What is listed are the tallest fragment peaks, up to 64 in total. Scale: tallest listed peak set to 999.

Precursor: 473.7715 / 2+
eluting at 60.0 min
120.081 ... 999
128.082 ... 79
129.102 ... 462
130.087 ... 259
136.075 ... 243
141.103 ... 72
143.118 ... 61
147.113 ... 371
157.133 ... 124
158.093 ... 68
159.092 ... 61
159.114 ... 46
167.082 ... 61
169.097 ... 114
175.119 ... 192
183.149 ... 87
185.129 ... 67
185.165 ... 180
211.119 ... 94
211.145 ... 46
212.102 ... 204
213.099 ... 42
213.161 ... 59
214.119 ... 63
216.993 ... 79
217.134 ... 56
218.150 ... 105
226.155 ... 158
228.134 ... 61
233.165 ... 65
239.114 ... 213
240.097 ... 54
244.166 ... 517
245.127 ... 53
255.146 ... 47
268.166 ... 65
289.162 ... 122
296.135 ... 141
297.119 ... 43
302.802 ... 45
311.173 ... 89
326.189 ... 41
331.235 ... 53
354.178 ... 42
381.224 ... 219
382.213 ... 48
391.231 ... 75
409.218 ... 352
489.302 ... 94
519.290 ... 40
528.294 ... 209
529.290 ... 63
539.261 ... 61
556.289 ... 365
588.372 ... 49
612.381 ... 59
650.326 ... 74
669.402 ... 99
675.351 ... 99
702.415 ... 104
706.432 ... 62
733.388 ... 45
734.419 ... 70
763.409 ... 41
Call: FPNVSALAK 99%
Modifications: none; Formula: C44H71N11O12; Calculated monoisotopic mass: 945.5284 Da; Precursor mass error: +0.1 ppm; Share of listed intensity explained: 33%; Cleavages seen: 6 of 8; From protein: Adenine DNA glycosylase (mutY, B4EUQ8); Location: 60-68; Residues whose order the peaks leave open: F1-P2, S5-A6
Explained peaks: F immonium at 120.081, y1-H2O at 129.102, y1-NH3 at 130.087, y1 at 147.113, a2 at 217.134, y2 at 218.150, b2 at 245.127, internal PNV at 311.173, y3 at 331.235, y8-H2O 2+ at 391.231, y5 at 489.302, y6 at 588.372, y7 at 702.415

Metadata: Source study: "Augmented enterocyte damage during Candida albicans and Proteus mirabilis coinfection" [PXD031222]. Organisms in this study: Candida albicans and Proteus mirabilis HI4320. Sample details: strain: HI4320; medium: KBM cell culture medium; treatment: none (unconditioned medium); time: 5 h. Proteolysis was carried out with trypsin. Tandem mass spectra were obtained on Q Exactive HF.